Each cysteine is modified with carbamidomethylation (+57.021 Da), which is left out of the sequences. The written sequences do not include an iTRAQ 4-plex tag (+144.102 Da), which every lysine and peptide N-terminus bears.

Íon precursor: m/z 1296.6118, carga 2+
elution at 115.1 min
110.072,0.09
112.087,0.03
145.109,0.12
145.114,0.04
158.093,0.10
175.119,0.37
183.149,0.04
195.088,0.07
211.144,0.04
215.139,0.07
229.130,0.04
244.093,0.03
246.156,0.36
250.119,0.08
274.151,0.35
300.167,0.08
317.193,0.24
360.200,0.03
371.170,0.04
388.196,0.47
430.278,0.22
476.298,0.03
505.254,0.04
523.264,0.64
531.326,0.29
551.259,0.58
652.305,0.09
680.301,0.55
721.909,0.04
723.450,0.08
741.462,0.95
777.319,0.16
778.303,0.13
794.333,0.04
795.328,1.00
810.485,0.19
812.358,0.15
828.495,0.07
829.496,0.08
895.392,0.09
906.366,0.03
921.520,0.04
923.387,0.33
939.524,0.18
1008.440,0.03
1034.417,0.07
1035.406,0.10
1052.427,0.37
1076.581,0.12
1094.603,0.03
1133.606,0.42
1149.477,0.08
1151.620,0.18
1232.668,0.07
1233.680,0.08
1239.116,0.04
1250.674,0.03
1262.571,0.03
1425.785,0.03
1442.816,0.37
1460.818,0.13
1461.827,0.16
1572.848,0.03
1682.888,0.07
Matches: {"ENYEDQEPLVGHES[Phospho]PITLAAR": "99%"}
Molecular formula: C106[13C]3H171N29[15N]O41P; Calculated mass: 2591.2027 Da; Matched intensity: 88%; Cleavages seen: 15 of 20; Species: Mus musculus
Peak identities:
110.072,0.09 "immonium H"
112.087,0.03 "immonium R-17"
145.109,0.12 "whole tag"
145.114,0.04 "none"
158.093,0.10 "y1-17"
175.119,0.37 "y1"
183.149,0.04 "PL-28 internal"
195.088,0.07 "GH internal"
211.144,0.04 "PL internal"
215.139,0.07 "IT internal"
229.130,0.04 "y2-17"
244.093,0.03 "DQ internal"
246.156,0.36 "y2"
250.119,0.08 "none"
274.151,0.35 "b1"
300.167,0.08 "y3-17"
317.193,0.24 "y3"
360.200,0.03 "a2"
371.170,0.04 "b2-17"
388.196,0.47 "b2"
430.278,0.22 "y4"
476.298,0.03 "none"
505.254,0.04 "none"
523.264,0.64 "a3"
531.326,0.29 "y5"
551.259,0.58 "b3"
652.305,0.09 "a4"
680.301,0.55 "b4"
721.909,0.04 "y14-98^2+"
723.450,0.08 "y7-18"
741.462,0.95 "y7"
777.319,0.16 "b5-18"
778.303,0.13 "b5-17"
794.333,0.04 "none"
795.328,1.00 "b5"
810.485,0.19 "y8-98"
812.358,0.15 "none"
828.495,0.07 "none"
829.496,0.08 "none"
895.392,0.09 "a6"
906.366,0.03 "b6-17"
921.520,0.04 "none"
923.387,0.33 "b6"
939.524,0.18 "y9-98"
1008.440,0.03 "none"
1034.417,0.07 "b7-18"
1035.406,0.10 "b7-17"
1052.427,0.37 "b7"
1076.581,0.12 "y10-98"
1094.603,0.03 "none"
1133.606,0.42 "y11-98"
1149.477,0.08 "b8"
1151.620,0.18 "none"
1232.668,0.07 "y12-98"
1233.680,0.08 "y12-98 iso1"
1239.116,0.04 "none"
1250.674,0.03 "none"
1262.571,0.03 "b9"
1425.785,0.03 "none"
1442.816,0.37 "y14-98"
1460.818,0.13 "none"
1461.827,0.16 "none"
1572.848,0.03 "none"
1682.888,0.07 "none"

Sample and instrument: This sample is of Mus musculus origin. Sample conditions: material: primary astrocytes; extract: singly phosphorylated peptides; fraction: 2. The proteins were cleaved with trypsin. The data come from Q Exactive.